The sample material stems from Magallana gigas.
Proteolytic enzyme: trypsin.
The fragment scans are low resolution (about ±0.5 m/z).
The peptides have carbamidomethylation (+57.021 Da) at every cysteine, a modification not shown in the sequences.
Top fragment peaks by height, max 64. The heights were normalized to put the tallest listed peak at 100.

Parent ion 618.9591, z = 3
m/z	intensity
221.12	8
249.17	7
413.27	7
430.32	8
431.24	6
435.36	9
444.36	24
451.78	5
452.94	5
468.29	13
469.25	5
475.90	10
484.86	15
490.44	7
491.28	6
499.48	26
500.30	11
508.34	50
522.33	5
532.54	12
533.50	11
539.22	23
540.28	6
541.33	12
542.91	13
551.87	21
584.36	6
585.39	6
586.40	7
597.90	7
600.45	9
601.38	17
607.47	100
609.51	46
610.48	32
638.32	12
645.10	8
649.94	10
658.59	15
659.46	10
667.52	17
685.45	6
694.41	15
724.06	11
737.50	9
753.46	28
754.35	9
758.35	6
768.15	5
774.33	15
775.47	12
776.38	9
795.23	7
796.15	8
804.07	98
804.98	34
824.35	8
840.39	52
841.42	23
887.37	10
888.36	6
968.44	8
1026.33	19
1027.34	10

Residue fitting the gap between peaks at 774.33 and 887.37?
The interval measures 113.04 and matches leucine or isoleucine (L/I), residue mass 113.08.

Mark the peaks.
468.29 (y(4)+); 539.22 (y(5)+ +A); 638.32 (y(6)+ +V); 753.46 (y(7)+ +D); 840.39 (y(8)+ +S); 968.44 (y(9)+ +Q); 484.86 (y(9)++); 541.33 (y(10)++ +L); 804.07 (y(14)++); 249.17 (b(2)+ +TF); 774.33 (b(6)+); 887.37 (b(7)+ +L); 444.36 (b(7)++); 508.34 (b(8)++ +Q); 551.87 (b(9)++ +S); 609.51 (b(10)++ +D); 694.41 (b(12)++ +VA); 522.33 (y(5)-NH3+); 475.90 (y(9)-H2O++); 542.91 (b(9)-H2O++); 600.45 (b(10)-H2O++); 649.94 (b(11)-H2O++); 685.45 (b(12)-H2O++); 221.12 (a(2)+); 469.25 (y(4)+ isotope); 540.28 (y(5)+ isotope); 754.35 (y(7)+ isotope); 841.42 (y(8)+ isotope); 888.36 (b(7)+ isotope)

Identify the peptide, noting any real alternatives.
TFHQMELQSDVAYGTK, probability 99%

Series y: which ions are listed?
y4, y5, y6, y7, y8, y9, y10 and y14.